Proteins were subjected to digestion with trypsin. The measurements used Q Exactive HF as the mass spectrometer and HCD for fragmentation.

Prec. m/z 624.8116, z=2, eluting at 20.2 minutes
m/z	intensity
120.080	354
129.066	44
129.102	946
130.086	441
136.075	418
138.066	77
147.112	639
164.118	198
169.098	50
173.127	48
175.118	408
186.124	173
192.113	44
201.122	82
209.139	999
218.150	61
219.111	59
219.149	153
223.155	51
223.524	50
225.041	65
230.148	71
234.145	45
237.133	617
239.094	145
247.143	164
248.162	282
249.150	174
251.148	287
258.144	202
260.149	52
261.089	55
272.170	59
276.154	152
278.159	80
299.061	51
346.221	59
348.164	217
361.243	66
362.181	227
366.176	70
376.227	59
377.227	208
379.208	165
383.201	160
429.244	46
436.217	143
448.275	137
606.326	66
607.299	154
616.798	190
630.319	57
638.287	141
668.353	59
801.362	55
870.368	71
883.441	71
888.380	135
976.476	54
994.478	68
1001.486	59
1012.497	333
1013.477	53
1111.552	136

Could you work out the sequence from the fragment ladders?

The precursor at m/z 624.8116 with charge 2+ has a neutral mass of 1247.609 Da.

The y series is read from the C-terminus and starts from water plus a proton (19.018):
y1 147.112: +128.094 = K
y2 248.162: +101.050 = T
y3 361.243: +113.081 = L/I
y4 448.275: +87.032 = S
y6 668.353: +220.078 = maybe G + Y; order not shown
y8 883.441: +215.088 = maybe N + T, or Q + S; order not shown
y9 1012.497: +129.056 = E
y10 1111.552: +99.055 = V
Gap between the last y ion and the whole peptide (MH+): 137.06 = H

The b-ion series, read from the N-terminus, with a start of 1.007 (one proton):
b2 237.133: +236.126 = maybe H + V; order not shown
b3 366.176: +129.043 = E
b(n) 638.287: +272.111 = an unresolved gap
b(n) 801.362: +163.075 = Y
b(n) 888.380: +87.018 = S
Delta (MH+ - H2O - last b): 342.23 = an unresolved gap

Given the precursor mass, the b ion at 638.287 and the y ion at 668.353 break bonds that are 57.02 apart: G

Putting the steps together: HVE<215.088>GYSLTK. This is not a full sequence. L = Leu or Ile.

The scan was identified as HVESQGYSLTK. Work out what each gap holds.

SQ weighs 215.091, for the gap of 215.088.
Whole peptide: calculated 1247.615 Da, measured 1247.609.

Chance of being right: 99%
Ion assignments: y(1)-H2O 129.102; y(1)-NH3 130.086; immonium Y 136.075; y(1) 147.112; int(SL-CO) 173.127; int(SL) 201.122; a(2) 209.139; y(2)-H2O 230.148; b(2) 237.133; y(2) 248.162; b(3)-H2O 348.164; y(3) 361.243; b(3) 366.176; y(4) 448.275; b(6) 638.287; y(6) 668.353; b(7) 801.362; b(8)-H2O 870.368; y(8) 883.441; b(8) 888.380; y(9)-H2O 994.478; b(9) 1001.486; y(9) 1012.497; y(10) 1111.552